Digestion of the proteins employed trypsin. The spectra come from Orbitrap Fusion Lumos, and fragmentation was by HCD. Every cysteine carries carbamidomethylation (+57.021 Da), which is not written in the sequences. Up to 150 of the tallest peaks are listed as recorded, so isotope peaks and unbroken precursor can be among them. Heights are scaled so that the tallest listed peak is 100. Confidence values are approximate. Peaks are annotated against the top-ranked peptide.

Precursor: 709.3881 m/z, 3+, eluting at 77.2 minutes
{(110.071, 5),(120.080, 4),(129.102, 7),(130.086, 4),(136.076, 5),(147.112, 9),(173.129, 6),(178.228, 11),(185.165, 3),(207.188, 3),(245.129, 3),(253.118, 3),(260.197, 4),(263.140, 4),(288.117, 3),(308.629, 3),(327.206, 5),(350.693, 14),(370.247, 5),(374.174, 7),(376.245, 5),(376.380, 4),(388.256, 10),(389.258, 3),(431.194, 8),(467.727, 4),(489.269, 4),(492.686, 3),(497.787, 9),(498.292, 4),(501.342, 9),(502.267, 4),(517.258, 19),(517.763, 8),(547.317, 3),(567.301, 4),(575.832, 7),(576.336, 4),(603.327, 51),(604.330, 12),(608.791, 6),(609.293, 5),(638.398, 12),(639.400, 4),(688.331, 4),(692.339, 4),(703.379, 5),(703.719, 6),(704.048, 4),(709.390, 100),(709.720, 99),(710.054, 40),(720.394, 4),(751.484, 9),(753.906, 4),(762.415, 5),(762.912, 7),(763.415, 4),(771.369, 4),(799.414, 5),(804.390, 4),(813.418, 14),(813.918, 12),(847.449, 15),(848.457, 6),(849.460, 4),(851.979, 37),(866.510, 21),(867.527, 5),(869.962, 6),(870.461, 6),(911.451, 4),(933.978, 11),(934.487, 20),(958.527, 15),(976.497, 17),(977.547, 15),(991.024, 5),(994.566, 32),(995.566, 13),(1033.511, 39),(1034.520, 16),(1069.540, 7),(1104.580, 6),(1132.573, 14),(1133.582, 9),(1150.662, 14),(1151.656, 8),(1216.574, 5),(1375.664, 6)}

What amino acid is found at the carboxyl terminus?
That is lysine (K).

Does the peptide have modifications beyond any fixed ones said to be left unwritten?
No modifications to list.

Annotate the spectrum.
y1 = 147.112, y2 = 260.197, y3 = 388.256, y4 = 501.342, y5 = 638.398, y6 = 751.484, y6^2+ = 376.245, y7 = 866.510, y8 = 994.566, y8^2+ = 497.787, y9^2+ = 547.317, y10 = 1150.662, y10^2+ = 575.832, y13^2+ = 762.415, b5 = 603.327, b6^2+ = 350.693, b7 = 847.449, b8 = 976.497, b9 = 1033.511, b9^2+ = 517.258, b10 = 1132.573, b12 = 1375.664, b12^2+ = 688.331, b16^2+ = 933.978, y1-18 = 129.102, y1-17 = 130.086, y3-18 = 370.247, y8-17 = 977.547, y8-17^2+ = 489.269, y13-17^2+ = 753.906, a10 = 1104.580, parent-18^3+ = 703.379, parent^3+ = 709.390, internal PF = 245.129, internal PFE = 374.174, internal PFEG = 431.194, imm H = 110.071, imm F = 120.080, y3 iso1 = 389.258, y8^2+ iso1 = 498.292, b9^2+ iso1 = 517.763, y10^2+ iso1 = 576.336, b5 iso1 = 604.330, y5 iso1 = 639.400, parent-18^3+ iso1 = 703.719, parent-18^3+ iso2 = 704.048, parent^3+ iso1 = 709.720, parent^3+ iso2 = 710.054, y13^2+ iso1 = 762.912, y13^2+ iso2 = 763.415, b7 iso1 = 848.457, b7 iso2 = 849.460, b16^2+ iso1 = 934.487, y8 iso1 = 995.566, b9 iso1 = 1034.520, b10 iso1 = 1133.582, y10 iso1 = 1151.656

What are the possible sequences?
FREAVPFEGVQDLHIQIK
Probability correct: 0.99

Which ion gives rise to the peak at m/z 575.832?
That's y10^2+ at m/z 575.832, in other words the last 10 residues (GVQDLHIQIK), charge 2+.

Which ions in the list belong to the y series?
y1, y2, y3, y4, y5, y6, y7, y8, y9, y10 and y13.

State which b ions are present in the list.
b5, b6, b7, b8, b9, b10, b12 and b16.